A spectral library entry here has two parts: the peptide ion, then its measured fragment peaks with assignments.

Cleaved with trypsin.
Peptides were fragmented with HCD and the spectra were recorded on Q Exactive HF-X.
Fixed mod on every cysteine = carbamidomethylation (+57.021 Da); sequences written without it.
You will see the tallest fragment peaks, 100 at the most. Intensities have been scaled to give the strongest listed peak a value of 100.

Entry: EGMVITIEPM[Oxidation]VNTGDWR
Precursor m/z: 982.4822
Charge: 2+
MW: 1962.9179
#m/z (Th)	norm. int.	Ion
101.072	6
104.054	11	M immonium
111.045	6
120.082	6
129.104	8
133.088	34
141.104	8
147.114	6
169.062	6	b2-H2O
169.100	14
175.122	11	y1
177.114	9
186.090	25
187.074	14	b2
212.106	12
215.142	9
246.093	6
246.160	26
255.147	6
283.144	27
288.141	8	internal GMV
290.120	7	a3
294.186	8
300.106	13	b3-H2O
300.919	6
314.211	6	internal VIT
318.116	60	b3
326.185	10
337.156	12
351.206	6
354.182	16
359.180	13
361.203	58	y2
362.202	6
371.179	21
386.179	7
389.190	24	a4
399.173	19	b4-H2O
417.187	46	b4
431.200	6
484.265	9
485.253	10
500.222	13
502.277	14	a5
512.254	6
514.238	10
518.231	6
530.275	14	b5
546.259	13	y9²⁺
595.296	10
613.309	35	b6-H2O
631.320	14	b6
686.357	8
726.394	11	b7-H2O
742.356	9
748.345	10	y6
760.361	6
828.451	10
828.786	15
842.452	14
842.787	38
843.118	34
843.450	23
843.778	6
855.431	6
863.807	16
864.122	81
864.451	93
864.780	51
865.111	21
954.423	6
964.456	6
1005.594	52
1006.598	66
1027.509	40	y9-CH4SO
1030.566	12
1075.487	6
1091.508	100	y9
1117.071	6
1120.562	6
1149.108	9
1149.590	7
1156.553	25	y10-CH4SO
1158.708	8
1173.077	6
1215.146	7
1220.551	56	y10
1242.160	7
1247.164	8
1247.640	9
1263.178	9
1263.679	25
1269.641	11	y11-CH4SO
1295.674	32
1297.154	8
1333.639	24	y11
1370.691	23	y12-CH4SO
1434.689	50	y12
1483.763	6
1547.772	17	y13
$$$$
Match confidence: very high

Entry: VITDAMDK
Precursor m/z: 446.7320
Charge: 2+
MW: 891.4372
#m/z (Th)	norm. int.	Ion
104.055	2	M immonium
129.104	8	y1-H2O
130.088	4	y1-NH3
136.078	11
141.068	2
147.115	9	y1
158.095	1
169.064	2
171.115	1
175.122	4
185.168	100	a2
186.090	5
187.147	1	internal IT-CO
193.100	1
199.183	2
203.087	1	internal AM
213.163	19	b2
215.141	2	internal IT
217.085	9	internal TD
224.107	2
226.122	2
244.133	3	y2-H2O
247.079	1	internal MD
249.164	4
262.143	24	y2
275.178	1
288.123	21	internal TDA
300.935	2
302.105	1
314.213	1	b3
318.117	4	internal DAM
325.156	1
338.186	3
343.165	1
388.194	3	y7-H2O²⁺
391.172	1
393.187	12	y3
395.182	2
401.207	1	internal ITDA
403.149	1
409.227	3
410.229	4
418.846	1
419.167	3	internal TDAM
433.145	1	internal DAMD
437.727	2	parent-H2O²⁺
464.224	23	y4
510.239	2
516.185	1
534.193	5
573.293	2
574.296	4
579.252	10	y5
617.378	3
636.277	1
662.292	3	y6-H2O
680.162	1
680.302	75	y6
690.286	3
705.341	1
706.335	3
707.337	5
730.457	1
775.373	3	y7-H2O
781.390	1
793.386	13	y7
$$$$
Match confidence: very high

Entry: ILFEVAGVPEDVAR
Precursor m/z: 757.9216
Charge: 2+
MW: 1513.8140
#m/z (Th)	norm. int.	Ion
104.055	6
120.083	16	F immonium
129.104	13
130.088	12
147.115	28
175.122	8	y1
183.152	13
186.090	6
199.183	55	a2
202.086	4
211.147	11
212.106	6
215.142	4
227.179	85	b2
228.138	5	internal VAG
229.123	5	internal EV
246.185	10
249.126	7	internal FE-CO
261.163	8	internal LF
276.138	5
277.121	25	internal FE
280.170	5
283.146	7
284.201	4
298.181	16
299.178	12
300.915	7
300.959	6
325.191	7	internal AGVP
329.227	4
333.218	11
345.229	11	y3
374.249	15	b3
376.191	21	internal FEV
378.190	5
390.208	18	internal LFE
419.208	23
441.216	4
442.223	6
447.265	20
460.255	5	y4
475.297	7	a4
485.284	19	b4-H2O
489.278	15	internal LFEV
501.275	6
503.291	18	b4
532.295	8
534.823	7
538.306	5
546.334	8
557.337	4
560.318	9
570.333	4
574.324	6
579.332	19
602.365	4	b5
617.365	6
626.355	7
635.360	7
644.857	7
645.381	57
676.361	18
686.356	100	y6
698.399	4
730.427	9	b7
747.400	12
748.440	14
748.943	15
749.438	32
785.428	14	y7
798.462	9
799.460	18
800.464	22
842.449	78	y8
856.480	16
860.481	7
870.515	25
898.530	11
899.533	12
913.486	88	y9
915.504	4
947.516	20
969.564	22
1012.558	38	y10
1040.639	5
1060.594	5
1068.633	21
1096.682	8
1113.672	4
1114.676	9
1141.601	17	y11
1157.656	23
1182.681	8
1214.711	6
1215.722	8
1251.690	6	b12-H2O
1269.697	7	b12
1288.676	19	y12
1340.785	6
1368.776	9
$$$$
Match confidence: high